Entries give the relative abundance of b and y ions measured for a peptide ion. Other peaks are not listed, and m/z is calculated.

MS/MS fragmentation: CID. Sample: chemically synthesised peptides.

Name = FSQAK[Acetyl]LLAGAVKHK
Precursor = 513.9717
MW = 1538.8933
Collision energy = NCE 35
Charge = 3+
mz;abundance;annotation
206.637;1600;y3^2+
235.108;2099;b2
284.172;1100;y2
291.690;100;y5^2+
302.658;200;b5^2+
320.200;500;y6^2+
355.719;500;y7^2+
363.166;500;b3
412.267;600;y3
415.742;500;b7^2+
434.203;400;b4
451.261;400;b8^2+
468.803;1700;y9^2+
479.771;500;b9^2+
553.856;1899;y10^2+
564.824;200;b11^2+
582.372;300;y5
589.374;6899;y11^2+
604.309;600;b5
628.872;100;b12^2+
639.394;1800;y6
653.404;9999;y12^2+
696.920;8100;y13^2+
710.431;1000;y7
717.393;1200;b6
830.477;300;b7
901.514;200;b8
958.536;100;b9
1128.641;400;b11

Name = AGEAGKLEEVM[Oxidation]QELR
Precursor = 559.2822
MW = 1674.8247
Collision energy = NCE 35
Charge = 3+
mz;abundance;annotation
175.119;500;y1
257.635;300;b6^2+
258.108;1700;b3
273.156;300;y4^2+
288.203;1800;y2
329.146;2199;b4
346.673;2600;y5^2+
378.698;400;b8^2+
386.167;300;b5
396.208;3501;y6^2+
417.246;1800;y3
443.219;2199;b9^2+
460.729;1000;y7^2+
492.753;1700;b10^2+
514.262;700;b6
525.250;700;y8^2+
545.304;5800;y4
566.271;1899;b11^2+
581.792;300;y9^2+
627.346;600;b7
630.300;1200;b12^2+
645.840;900;y10^2+
674.350;8398;y11^2+
692.340;6801;y5
694.822;1899;b13^2+
709.869;9999;y12^2+
751.364;1200;b14^2+
756.389;1600;b8
774.390;5497;y13^2+
791.408;1000;y6
802.901;3999;y14^2+
885.431;3501;b9
920.451;500;y7
984.500;1400;b10
1131.535;200;b11

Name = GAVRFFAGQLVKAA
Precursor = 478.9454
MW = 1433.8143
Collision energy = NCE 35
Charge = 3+
mz;abundance;annotation
161.092;400;y2
228.134;700;b3
251.173;800;y5^2+
266.156;200;b5^2+
289.187;1600;y3
315.203;1200;y6^2+
339.690;1400;b6^2+
343.713;3100;y7^2+
375.208;2300;b7^2+
379.232;1000;y8^2+
384.235;600;b4
388.255;8798;y4
403.719;1700;b8^2+
452.766;3100;y9^2+
467.748;7299;b9^2+
501.340;7900;y5
524.290;9999;b10^2+
526.300;600;y10^2+
531.304;500;b5
573.825;2500;b11^2+
604.351;1000;y11^2+
629.398;1100;y6
637.872;2900;b12^2+
653.885;1500;y12^2+
673.391;8398;b13^2+
678.372;7900;b6
686.420;1800;y7
689.404;200;y13^2+
749.409;3300;b7
757.457;400;y8
806.431;1300;b8
934.489;1100;b9
1047.573;200;b10
1146.642;600;b11

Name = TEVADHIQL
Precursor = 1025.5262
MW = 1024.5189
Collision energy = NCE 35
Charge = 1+
mz;abundance;annotation
510.303;1200;y4
516.230;200;b5
625.330;1700;y5
653.289;4699;b6
696.367;800;y6
766.373;9999;b7
795.436;1400;y7
894.432;5297;b8

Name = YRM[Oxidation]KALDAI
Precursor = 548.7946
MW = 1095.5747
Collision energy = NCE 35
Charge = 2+
mz;abundance;annotation
203.139;741;y2
320.172;741;b2
333.673;370;b5^2+
390.215;2593;b6^2+
447.729;9999;b7^2+
467.207;741;b3
483.247;7035;b8^2+
595.302;1111;b4
666.339;1482;b5
779.423;2593;b6
894.450;1111;b7

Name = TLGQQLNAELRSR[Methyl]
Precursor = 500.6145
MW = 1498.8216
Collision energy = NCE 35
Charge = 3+
mz;abundance;annotation
215.139;500;b2
430.241;200;y7^2+
486.783;400;y8^2+
550.812;800;y9^2+
614.841;500;y10^2+
643.352;9999;y11^2+

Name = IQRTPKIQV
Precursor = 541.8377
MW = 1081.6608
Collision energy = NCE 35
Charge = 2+
mz;abundance;annotation
242.150;3371;b2
246.145;2247;y2
359.229;1349;y3
362.727;899;b6^2+
398.251;1573;b3
419.269;2585;b7^2+
421.266;337;y7^2+
483.298;7865;b8^2+
485.296;1349;y8^2+
487.324;337;y4
499.299;3147;b4
584.377;1573;y5
596.352;225;b5
685.424;1011;y6
724.446;8202;b6
837.531;9999;b7
841.525;1461;y7
969.584;225;y8

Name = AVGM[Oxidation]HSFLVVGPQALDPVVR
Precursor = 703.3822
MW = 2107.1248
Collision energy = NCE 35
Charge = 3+
mz;abundance;annotation
430.210;303;b8^2+
449.261;101;y8^2+
470.309;7978;y4
479.744;1212;b9^2+
497.788;9999;y9^2+
526.298;5147;y10^2+
529.279;1717;b10^2+
557.789;1918;b11^2+
575.833;5350;y11^2+
585.336;4341;y5
599.261;202;b6
606.316;707;b12^2+
625.367;606;y12^2+
670.345;2019;b13^2+
681.909;909;y13^2+
698.420;202;y6
746.329;202;b7
762.406;3737;b15^2+
769.457;2625;y7
798.959;404;y15^2+
819.919;3131;b16^2+
859.413;909;b8
867.489;101;y16^2+
897.515;505;y8
917.980;505;b18^2+
958.482;3535;b9
967.514;1616;b19^2+
969.517;909;y18^2+
994.568;2120;y9
1051.589;1818;y10
1057.550;4948;b10
1114.571;3636;b11
1150.658;202;y11

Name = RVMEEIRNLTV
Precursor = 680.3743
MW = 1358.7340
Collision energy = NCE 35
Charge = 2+
mz;abundance;annotation
387.217;588;b3
457.747;3235;b7^2+
514.769;2646;b8^2+
516.260;4411;b4
571.311;1765;b9^2+
602.362;882;y5
621.835;4411;b10^2+
645.302;9999;b5
715.446;9413;y6
758.387;1765;b6
844.489;3235;y7
914.488;588;b7
973.531;882;y8
1104.572;1177;y9
1203.640;1471;y10

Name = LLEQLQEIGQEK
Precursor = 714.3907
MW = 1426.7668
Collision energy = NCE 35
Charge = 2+
mz;abundance;annotation
227.175;700;b2
276.155;700;y2
356.218;700;b3
404.214;1000;y3
461.235;9999;y4
472.756;400;y8^2+
484.277;1400;b4
536.785;200;y9^2+
574.320;3999;y5
597.361;2800;b5
601.307;3401;y10^2+
657.849;900;y11^2+
703.362;3899;y6
725.419;1100;b6
831.421;7402;y7
854.462;2500;b7
944.505;3899;y8
967.546;5200;b8
1024.567;1400;b9
1072.563;3100;y9
1152.626;1300;b10
1201.606;2800;y10
1281.668;1100;b11

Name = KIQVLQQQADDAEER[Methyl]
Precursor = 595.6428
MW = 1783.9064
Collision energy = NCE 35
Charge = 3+
mz;abundance;annotation
185.626;200;b3^2+
189.135;500;y1
224.114;100;y3^2+
235.160;400;b4^2+
242.186;500;b2
259.632;300;y4^2+
317.146;300;y5^2+
318.177;600;y2
355.732;600;b6^2+
370.245;1700;b3
374.659;900;y6^2+
410.178;1300;y7^2+
419.761;1100;b7^2+
447.220;1700;y3
469.313;2900;b4
474.207;1700;y8^2+
483.790;3899;b8^2+
518.257;1999;y4
519.309;6098;b9^2+
538.236;2900;y9^2+
576.822;9999;b10^2+
582.397;4699;b5
602.265;400;y10^2+
633.284;1100;y5
634.336;1700;b11^2+
658.807;3200;y11^2+
669.854;1100;b12^2+
708.342;2500;y12^2+
710.456;3200;b6
734.376;1200;b13^2+
748.311;9701;y6
772.371;1500;y13^2+
798.897;900;b14^2+
819.348;6801;y7
828.913;700;y14^2+
838.515;1600;b7
947.406;700;y8
966.573;1400;b8
1037.610;300;b9
1075.465;100;y9

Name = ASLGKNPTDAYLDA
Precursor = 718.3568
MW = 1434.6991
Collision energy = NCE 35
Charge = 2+
mz;abundance;annotation
205.082;100;y2
272.160;100;b3
318.166;1600;y3
329.182;300;b4
385.214;200;b8^2+
442.727;200;b9^2+
457.277;1600;b5
478.246;1000;b10^2+
481.229;2099;y4
552.266;1200;y5
554.269;400;y10^2+
559.777;8398;b11^2+
571.320;3899;b6
582.780;400;y11^2+
616.320;9799;b12^2+
639.322;3601;y12^2+
667.293;700;y6
668.373;400;b7
673.833;9999;b13^2+
682.838;2600;y13^2+
768.341;200;y7
769.420;1800;b8
865.394;2800;y8
884.447;3401;b9
955.484;6699;b10
979.437;1400;y9
1107.532;500;y10
1118.548;8197;b11
1164.553;1400;y11
1231.632;1600;b12

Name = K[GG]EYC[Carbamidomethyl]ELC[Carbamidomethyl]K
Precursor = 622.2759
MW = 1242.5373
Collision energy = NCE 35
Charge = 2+
mz;abundance;annotation
307.143;1800;y2
355.154;200;y5^2+
372.188;1999;b2
420.228;1600;y3
535.251;1899;b3
549.270;1200;y4
695.282;400;b4
709.301;3000;y5
824.324;1100;b5
872.364;9999;y6
937.408;1999;b6
1001.407;1400;y7
1097.439;1600;b7